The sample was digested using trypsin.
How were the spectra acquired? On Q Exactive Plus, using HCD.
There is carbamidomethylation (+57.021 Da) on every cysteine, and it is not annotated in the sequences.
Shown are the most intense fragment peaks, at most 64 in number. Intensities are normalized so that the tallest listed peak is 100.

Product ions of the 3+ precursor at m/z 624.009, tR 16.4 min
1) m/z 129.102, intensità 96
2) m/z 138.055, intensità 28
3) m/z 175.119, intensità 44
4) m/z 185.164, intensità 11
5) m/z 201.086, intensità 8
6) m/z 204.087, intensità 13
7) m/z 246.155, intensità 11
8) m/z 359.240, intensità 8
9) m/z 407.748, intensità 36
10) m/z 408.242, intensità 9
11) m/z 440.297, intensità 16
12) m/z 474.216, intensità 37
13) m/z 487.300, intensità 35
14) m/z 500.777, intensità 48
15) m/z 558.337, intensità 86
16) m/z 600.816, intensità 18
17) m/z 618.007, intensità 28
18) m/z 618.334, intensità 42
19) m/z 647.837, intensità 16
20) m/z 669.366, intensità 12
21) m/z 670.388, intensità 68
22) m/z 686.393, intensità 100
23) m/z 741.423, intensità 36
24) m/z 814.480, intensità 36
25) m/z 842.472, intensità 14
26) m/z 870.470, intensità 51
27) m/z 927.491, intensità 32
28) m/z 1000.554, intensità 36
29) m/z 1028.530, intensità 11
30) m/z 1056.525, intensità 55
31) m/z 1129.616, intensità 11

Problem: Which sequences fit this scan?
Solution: RAVITEAEGEKQAQIAR (99%)

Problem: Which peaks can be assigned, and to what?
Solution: 175.119 is y1+, 201.086 is internal EA, 246.155 is y2+, 359.240 is y3+, 407.748 is y7++, 440.297 is b4+, 487.300 is y4+, 500.777 is y9++, 558.337 is y5+, 600.816 is y11++, 618.007 is parent-H2O+++, 618.334 is parent-NH3+++, 647.837 is b12-H2O++, 669.366 is y6-NH3+, 670.388 is b6+, 686.393 is y6+, 741.423 is b7+, 814.480 is y7+, 842.472 is a8+, 870.470 is b8+, 927.491 is b9+, 1000.554 is y9+, 1028.530 is a10+, 1056.525 is b10+, 1129.616 is y10+

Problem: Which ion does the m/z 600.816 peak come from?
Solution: m/z 600.816 is assigned as y11++, that is, the last 11 residues (AEGEKQAQIAR), charge 2+.

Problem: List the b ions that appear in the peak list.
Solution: b4, b6, b7, b8, b9 and b10.

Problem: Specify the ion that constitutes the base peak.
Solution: Ion: y6+. m/z: 686.393. Corresponds to the last 6 residues (QAQIAR), charge 1+.

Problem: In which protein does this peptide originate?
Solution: Protein QmcA (CCNA_03485, A0A0H3CDE5), residues 184 to 200.